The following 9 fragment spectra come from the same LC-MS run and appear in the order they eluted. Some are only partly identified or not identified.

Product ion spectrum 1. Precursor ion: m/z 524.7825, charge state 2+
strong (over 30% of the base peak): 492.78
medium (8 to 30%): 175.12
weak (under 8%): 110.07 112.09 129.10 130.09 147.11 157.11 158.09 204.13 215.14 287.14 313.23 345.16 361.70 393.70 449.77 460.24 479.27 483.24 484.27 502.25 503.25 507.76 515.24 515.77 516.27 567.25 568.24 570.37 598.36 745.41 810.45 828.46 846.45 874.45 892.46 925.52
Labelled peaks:
492.78 → prec-CH4SO^2
175.12 → y1
570.37 → a5
516.27 → prec-NH3^2
892.46 → y7
874.45 → b7
810.45 → b7-CH4SO
828.46 → y7-CH4SO
515.77 → prec-H2O^2
157.11 → y1-H2O
745.41 → b6
598.36 → b5
158.09 → y1-NH3
287.14 → y2-NH3
112.09 → R-NH3 immonium
846.45 → a7
Best match: RLQTVM(+15.99)ER [firm, 99%]

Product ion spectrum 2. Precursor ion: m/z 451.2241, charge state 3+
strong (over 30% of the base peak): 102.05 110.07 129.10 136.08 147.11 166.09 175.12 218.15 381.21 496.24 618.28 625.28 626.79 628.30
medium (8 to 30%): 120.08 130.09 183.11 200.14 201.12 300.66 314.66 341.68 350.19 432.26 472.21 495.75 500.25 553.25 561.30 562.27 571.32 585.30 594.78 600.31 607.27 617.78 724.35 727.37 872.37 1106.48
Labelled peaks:
628.30 → b5
626.79 → y10^2
147.11 → y1
625.28 → y5
129.10 → y1-H2O
136.08 → Y immonium
218.15 → y2
496.24 → y4
381.21 → y3
102.05 → E immonium
618.28 → y10-NH3^2
130.09 → y1-NH3
201.12 → a2
607.27 → y5-H2O
562.27 → y9^2
500.25 → b4
200.14 → y2-H2O
727.37 → b6
724.35 → y6
617.78 → y10-H2O^2
314.66 → b5^2
600.31 → a5
Best match: VERDQVEDYAK [good, 90%]

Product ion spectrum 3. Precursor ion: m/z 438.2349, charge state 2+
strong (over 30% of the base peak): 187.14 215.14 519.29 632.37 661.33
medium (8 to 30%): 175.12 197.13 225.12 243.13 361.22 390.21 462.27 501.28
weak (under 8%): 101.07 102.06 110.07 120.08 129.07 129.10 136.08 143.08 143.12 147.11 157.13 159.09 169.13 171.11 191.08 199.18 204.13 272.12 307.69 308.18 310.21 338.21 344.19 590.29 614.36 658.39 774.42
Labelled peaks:
215.14 → b2
187.14 → a2
661.33 → y6
197.13 → b2-H2O
390.21 → y3
590.29 → y5
129.10 → y1-H2O
102.06 → E immonium
204.13 → y2
143.08 → AA internal
159.09 → W immonium
272.12 → AAE internal
147.11 → y1
774.42 → y7
Best match: TLAAEWGK [firm, 99%]

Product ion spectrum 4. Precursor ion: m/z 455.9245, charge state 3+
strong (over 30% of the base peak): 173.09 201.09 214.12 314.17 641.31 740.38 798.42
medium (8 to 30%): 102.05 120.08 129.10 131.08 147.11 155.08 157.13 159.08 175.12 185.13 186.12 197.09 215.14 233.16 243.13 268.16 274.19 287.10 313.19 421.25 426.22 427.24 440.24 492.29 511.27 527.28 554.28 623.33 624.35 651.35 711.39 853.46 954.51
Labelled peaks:
214.12 → b2
798.42 → y8
511.27 → y5
175.12 → y1
954.51 → y10
440.24 → y4
186.12 → a2
313.19 → b3
711.39 → y7
197.09 → b2-NH3
Best match: VNVVGVSSLAAGHR [firm, 99%]
Probable co-eluting peptide: DGNMAFVR, charge 2, m/z 455.21; its peaks: y2 274.19, b3 287.10, y3 421.25, y4 492.29, y5 623.33

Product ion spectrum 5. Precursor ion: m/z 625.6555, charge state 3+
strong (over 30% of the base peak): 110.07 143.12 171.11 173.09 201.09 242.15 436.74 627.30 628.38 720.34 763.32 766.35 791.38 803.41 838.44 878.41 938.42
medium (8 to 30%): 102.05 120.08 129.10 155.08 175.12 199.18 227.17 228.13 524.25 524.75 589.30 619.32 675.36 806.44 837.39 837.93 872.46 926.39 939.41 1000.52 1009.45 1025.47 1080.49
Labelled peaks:
628.38 → y6
173.09 → a2
838.44 → y17^2 13C
201.09 → b2
110.07 → H immonium
436.74 → y8^2
228.13 → VGA internal
102.05 → E immonium
837.93 → y17^2
1000.52 → y10
175.12 → y1
872.46 → y8
Best match: AEPGNAVHVGAPM(+15.99)PGVISR [good, 90%]

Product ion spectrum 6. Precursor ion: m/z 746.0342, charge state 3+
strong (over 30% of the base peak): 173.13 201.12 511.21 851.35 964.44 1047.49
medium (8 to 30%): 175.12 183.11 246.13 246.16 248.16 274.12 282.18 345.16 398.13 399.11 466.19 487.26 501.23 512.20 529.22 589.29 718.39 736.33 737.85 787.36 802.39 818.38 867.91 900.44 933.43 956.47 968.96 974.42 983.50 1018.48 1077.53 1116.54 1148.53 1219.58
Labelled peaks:
173.13 → a2
201.12 → b2
282.18 → b3-H2O
968.96 → y18^2
933.43 → y17^2
802.39 → y7
183.11 → b2-H2O
1018.48 → y19^2
248.16 → y2
867.91 → y16^2
818.38 → y15^2
1116.54 → y10
Best match: VTVAMVDAVM(+15.99)SGKEPEVNDTK [good, 90%]
Probable co-eluting peptide: EGDNLLDM(+15.99)DEVAR, charge 2, m/z 746.83; its peaks: y1 175.12, y2 246.16, b5 529.22, y5 589.29, y6 736.33, y7 851.35, y8 964.44, y9 1077.53

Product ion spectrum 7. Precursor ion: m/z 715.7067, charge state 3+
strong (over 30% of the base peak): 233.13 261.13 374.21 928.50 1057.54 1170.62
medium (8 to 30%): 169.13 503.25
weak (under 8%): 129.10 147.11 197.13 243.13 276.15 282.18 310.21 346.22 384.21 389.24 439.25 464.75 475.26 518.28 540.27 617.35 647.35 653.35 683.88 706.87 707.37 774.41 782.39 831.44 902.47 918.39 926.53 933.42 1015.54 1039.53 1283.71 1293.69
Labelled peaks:
540.27 → b5-CH4SO
774.41 → y7
902.47 → y8
1015.54 → y9
918.39 → b8
Best match: IVEDM(+15.99)ANEIVLQNSPVTTR [tentative, 60%]
Probable co-eluting peptide: M(+15.99)ILEPDVVEIEK, charge 2, m/z 715.88; its peaks: y1 147.11, b2 261.13, y2 276.15, b3 374.21, y3 389.24, b4 503.25, y4 518.28, y5 617.35, y8 928.50, y9 1057.54, y10 1170.62, y11 1283.71

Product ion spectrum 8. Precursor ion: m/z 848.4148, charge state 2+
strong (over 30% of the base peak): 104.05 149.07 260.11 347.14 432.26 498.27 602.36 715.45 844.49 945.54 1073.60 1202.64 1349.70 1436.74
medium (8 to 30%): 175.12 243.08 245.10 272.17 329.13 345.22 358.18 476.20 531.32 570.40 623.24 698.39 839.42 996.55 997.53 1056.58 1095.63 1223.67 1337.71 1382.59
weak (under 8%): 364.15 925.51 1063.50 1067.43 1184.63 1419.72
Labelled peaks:
1436.74 → y13
260.11 → b2
945.54 → y9
1073.60 → y10
104.05 → M immonium
1202.64 → y11
602.36 → y6
432.26 → y4
844.49 → y8
1349.70 → y12
347.14 → b3
715.45 → y7
243.08 → b2-NH3
531.32 → y5
329.13 → b3-H2O
175.12 → y1
476.20 → b4-H2O
1056.58 → y10-NH3
839.42 → prec-H2O^2
345.22 → y3
1419.72 → y13-NH3
1184.63 → y11-H2O
364.15 → SFE internal
Best match: MQSFEQTEIAVSGLR [good, 90%]

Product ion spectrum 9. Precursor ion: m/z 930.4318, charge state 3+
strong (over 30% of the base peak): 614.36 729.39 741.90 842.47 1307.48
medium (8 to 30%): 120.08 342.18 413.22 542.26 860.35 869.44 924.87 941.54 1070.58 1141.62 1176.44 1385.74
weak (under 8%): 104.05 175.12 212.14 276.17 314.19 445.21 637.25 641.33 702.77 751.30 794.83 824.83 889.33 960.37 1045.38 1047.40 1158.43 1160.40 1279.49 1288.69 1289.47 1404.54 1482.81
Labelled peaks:
614.36 → y5
1307.48 → b12
842.47 → y7
741.90 → y13^2
729.39 → y6
542.26 → PPFAE internal
941.54 → y8
1070.58 → y9
1176.44 → b11
1141.62 → y10
1385.74 → y12
120.08 → F immonium
413.22 → PPFA internal
860.35 → b16^2
924.87 → b17^2
342.18 → PPF internal
702.77 → b13^2
1288.69 → y11
960.37 → b9
824.83 → b15^2
1279.49 → a12
1158.43 → b11-H2O
1404.54 → b13
1289.47 → b12-H2O
751.30 → b14^2
276.17 → y2
104.05 → M immonium
889.33 → b8
1047.40 → b10
445.21 → PFAE internal
175.12 → y1
Best match: FDGDTDTHASEMPPFAEVLDPLQTR [firm, 99%]

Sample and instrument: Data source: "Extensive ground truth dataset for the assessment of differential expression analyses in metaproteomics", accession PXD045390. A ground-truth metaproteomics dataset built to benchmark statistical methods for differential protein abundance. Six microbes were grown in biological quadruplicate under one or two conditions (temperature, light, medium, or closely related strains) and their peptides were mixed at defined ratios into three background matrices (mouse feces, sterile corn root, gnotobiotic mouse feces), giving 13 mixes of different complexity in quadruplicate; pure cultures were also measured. The proteins were cleaved with trypsin. Instrument: Orbitrap Exploris 480 (fragmentation by HCD).